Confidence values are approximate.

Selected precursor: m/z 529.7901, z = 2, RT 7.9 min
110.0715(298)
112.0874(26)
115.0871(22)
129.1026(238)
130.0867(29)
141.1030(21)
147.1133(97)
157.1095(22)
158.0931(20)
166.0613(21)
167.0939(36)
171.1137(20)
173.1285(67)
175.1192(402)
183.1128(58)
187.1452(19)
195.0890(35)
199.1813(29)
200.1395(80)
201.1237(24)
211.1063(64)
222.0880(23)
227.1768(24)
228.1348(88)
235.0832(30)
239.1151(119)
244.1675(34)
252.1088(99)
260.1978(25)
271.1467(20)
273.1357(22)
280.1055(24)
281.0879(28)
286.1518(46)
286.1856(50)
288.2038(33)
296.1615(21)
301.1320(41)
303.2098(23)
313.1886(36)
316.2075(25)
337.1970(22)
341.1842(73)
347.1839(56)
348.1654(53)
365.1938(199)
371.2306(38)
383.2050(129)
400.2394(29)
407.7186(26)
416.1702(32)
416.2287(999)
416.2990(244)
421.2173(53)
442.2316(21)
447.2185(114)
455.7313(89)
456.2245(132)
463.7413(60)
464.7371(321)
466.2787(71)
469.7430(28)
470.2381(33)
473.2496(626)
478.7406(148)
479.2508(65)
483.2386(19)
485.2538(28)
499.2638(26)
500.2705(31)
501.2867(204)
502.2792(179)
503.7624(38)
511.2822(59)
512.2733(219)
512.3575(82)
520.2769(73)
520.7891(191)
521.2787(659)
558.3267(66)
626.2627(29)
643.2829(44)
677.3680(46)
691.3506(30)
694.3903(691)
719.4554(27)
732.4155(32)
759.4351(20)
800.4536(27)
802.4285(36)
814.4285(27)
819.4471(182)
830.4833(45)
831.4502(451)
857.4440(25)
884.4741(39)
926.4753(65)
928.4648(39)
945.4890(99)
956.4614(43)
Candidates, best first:
1. INHYDKIR | 99%
Formula: C47H75N15O13; Calculated mass: 1057.5669 Da; Mass error: -1.2 ppm; Explained intensity: 61%; Bond coverage: 6 of 7; Organism: Methanococcus maripaludis; Stretches of unproven order: Y4-D5
Marked peaks:
175.1192  y1
288.2038  y2
416.2990  y3
694.3903  y5
831.4502  y6
416.2287  y6++
945.4890  y7
473.2496  y7++
228.1348  b2
365.1938  b3
643.2829  b5
157.1095  y1-H2O
158.0931  y1-NH3
677.3680  y5-NH3
814.4285  y6-NH3
407.7186  y6-NH3++
928.4648  y7-NH3
464.7371  y7-NH3++
211.1063  b2-NH3
347.1839  b3-H2O
348.1654  b3-NH3
626.2627  b5-NH3
200.1395  a2
337.1970  a3
520.7891  precursor-H2O++
521.2787  precursor-NH3++
252.1088  int NH
273.1357  int HY-CO
301.1320  int HY
520.2769  int YDKI
110.0715  imm(H)
112.0874  imm(R-NH3)

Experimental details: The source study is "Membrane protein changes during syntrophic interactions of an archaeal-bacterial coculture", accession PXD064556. Organisms in this study: Nitratidesulfovibrio vulgaris str. Hildenborough and Methanococcus maripaludis S2. Proteolysis was carried out with trypsin. Run on Orbitrap Exploris 480, fragmented with HCD.